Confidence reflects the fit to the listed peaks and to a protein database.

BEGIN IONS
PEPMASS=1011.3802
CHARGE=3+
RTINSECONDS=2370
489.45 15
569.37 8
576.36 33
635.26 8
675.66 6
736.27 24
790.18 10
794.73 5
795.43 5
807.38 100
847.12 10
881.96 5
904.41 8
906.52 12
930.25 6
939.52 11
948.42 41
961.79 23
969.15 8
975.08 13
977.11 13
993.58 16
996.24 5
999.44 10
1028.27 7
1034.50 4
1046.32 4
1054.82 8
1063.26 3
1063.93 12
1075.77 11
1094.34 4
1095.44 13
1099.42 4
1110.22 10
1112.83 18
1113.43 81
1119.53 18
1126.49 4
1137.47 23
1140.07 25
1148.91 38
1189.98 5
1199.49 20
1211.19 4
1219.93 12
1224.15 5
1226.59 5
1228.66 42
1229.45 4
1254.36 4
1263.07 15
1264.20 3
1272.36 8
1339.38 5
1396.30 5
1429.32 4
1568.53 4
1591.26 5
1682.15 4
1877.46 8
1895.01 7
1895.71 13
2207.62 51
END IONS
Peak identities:
- 576.36: y5
- 736.27: y6 +C[+57.0215]
- 807.38: y7 +A
- 906.52: y8 +V
- 1137.47: y10 +C[+57.0215]A
- 569.37: y10(2+)
- 847.12: y16(2+)
- 904.41: y18(2+) +GG
- 961.79: y19(2+) +N[+0.9840]
- 1075.77: y22(2+) +GGN
- 1199.49: y24(2+) +C[+57.0215]S
- 635.26: b5
- 795.43: b6 +C[+57.0215]
- 996.24: b9 +SGG
- 1339.38: b13
- 1396.30: b14 +G
- 1568.53: b16 +GN[+0.9840]
- 1895.71: b19 +NNV
- 948.42: b19(2+)
- 1028.27: b20(2+) +C[+57.0215]
- 1063.93: b21(2+) +A
- 1113.43: b22(2+) +V
- 1148.91: b23(2+) +A
- 1228.66: b24(2+) +C[+57.0215]
- 1272.36: b25(2+) +S
- 1054.82: b21-H2O(2+)
- 1140.07: b23-H2O(2+)
- 1219.93: b24-H2O(2+)
- 489.45: y4 or y9(2+)
- 790.18: y14(2+) or y7-NH3
- 939.52: b8 or b19-H2O(2+)
- 1119.53: y23(2+) or y10-H2O
Best match: QC[+57.0215]SC[+57.0215]VC[+57.0215]SGGNN[+0.9840]GGGGN[+0.9840]NNVC[+57.0215]AVAC[+57.0215]SPGC[+57.0215]R - weak; QC[+57.0215]SC[+57.0215]VC[+57.0215]SGGNN[+0.9840]GGGGNN[+0.9840]NVC[+57.0215]AVAC[+57.0215]SPGC[+57.0215]R - very weak; QC[+57.0215]SC[+57.0215]VC[+57.0215]SGGNN[+0.9840]GGGGNNN[+0.9840]VC[+57.0215]AVAC[+57.0215]SPGC[+57.0215]R - very weak; QC[+57.0215]SC[+57.0215]VC[+57.0215]SGGN[+0.9840]NGGGGN[+0.9840]NNVC[+57.0215]AVAC[+57.0215]SPGC[+57.0215]R - very weak
Observed mass: 3031.119 Da

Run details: Material from Nephila pilipes was analysed. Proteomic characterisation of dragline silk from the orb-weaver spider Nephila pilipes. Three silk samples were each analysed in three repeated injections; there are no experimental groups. The digesting enzyme was trypsin. Acquisition was done on LTQ Orbitrap. The fragment scans are low resolution (about ±0.5 m/z).